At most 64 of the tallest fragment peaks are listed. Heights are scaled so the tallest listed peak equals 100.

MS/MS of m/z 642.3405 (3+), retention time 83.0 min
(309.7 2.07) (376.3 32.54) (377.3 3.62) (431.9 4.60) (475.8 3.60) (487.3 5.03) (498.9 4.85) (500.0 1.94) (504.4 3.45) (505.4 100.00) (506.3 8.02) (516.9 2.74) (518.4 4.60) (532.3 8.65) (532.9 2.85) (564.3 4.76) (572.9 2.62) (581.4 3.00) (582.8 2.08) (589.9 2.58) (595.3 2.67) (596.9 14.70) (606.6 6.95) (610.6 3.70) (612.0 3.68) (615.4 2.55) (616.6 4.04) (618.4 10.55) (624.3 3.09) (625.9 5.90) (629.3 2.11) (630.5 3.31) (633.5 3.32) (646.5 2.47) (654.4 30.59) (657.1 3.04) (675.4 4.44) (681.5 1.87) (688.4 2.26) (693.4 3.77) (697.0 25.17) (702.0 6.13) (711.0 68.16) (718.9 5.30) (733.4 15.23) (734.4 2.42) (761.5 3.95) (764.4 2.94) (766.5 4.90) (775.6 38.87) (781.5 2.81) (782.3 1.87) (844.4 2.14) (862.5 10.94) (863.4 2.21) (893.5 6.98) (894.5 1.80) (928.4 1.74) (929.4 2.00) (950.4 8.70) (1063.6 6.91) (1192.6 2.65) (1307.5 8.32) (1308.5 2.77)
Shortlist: {"AHELIEAEGIEDIEK[+229.1629]": "99%"}
Mods: a TMT 6/10/11-plex tag on K15; Calculated monoisotopic mass: 1923.9992 Da; Precursor error: +0.2 ppm; Matched intensity: 77%; Bonds covered: 10 of 14; From protein: SAFB-like transcription modulator (SLTM, Q9NWH9); Residues: 151-165; Measured neutral mass: 1924.000 Da; Stretches of unproven order: A1-I5
Fragment assignments: 309.7 (y3^2), 376.3 (y1), 377.3 (y1 13C), 431.9 (y5^2), 475.8 (b9^2), 487.3 (y2-18), 505.4 (y2), 506.3 (y2 13C), 516.9 (y7^2), 532.3 (b10^2), 564.3 (b5), 581.4 (y8^2), 596.9 (b11^2), 618.4 (y3), 654.4 (b12^2), 675.4 (b6-18), 693.4 (b6), 711.0 (b13^2), 733.4 (y4), 734.4 (y4 13C), 764.4 (b7), 775.6 (b14^2), 844.4 (y5-18), 862.5 (y5), 863.4 (y5 13C), 893.5 (b8), 894.5 (b8 13C), 950.4 (b9), 1063.6 (b10), 1192.6 (b11), 1307.5 (b12), 1308.5 (b12 13C)

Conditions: This sample is of Homo sapiens origin. Sample conditions: run type: fraction series; strain: Jurkat; material: cells; health: T-cell acute lymphoblastic leukemia cell line; time: 4 hours; tmt channels: vehicle (DMSO) x3, ALV1 1 µM, ALV2 1 µM; fraction: 2. Digestion protease: trypsin. Instrument: Orbitrap Fusion Lumos (fragmentation by CID). The fragment scans are low resolution (about ±0.5 m/z).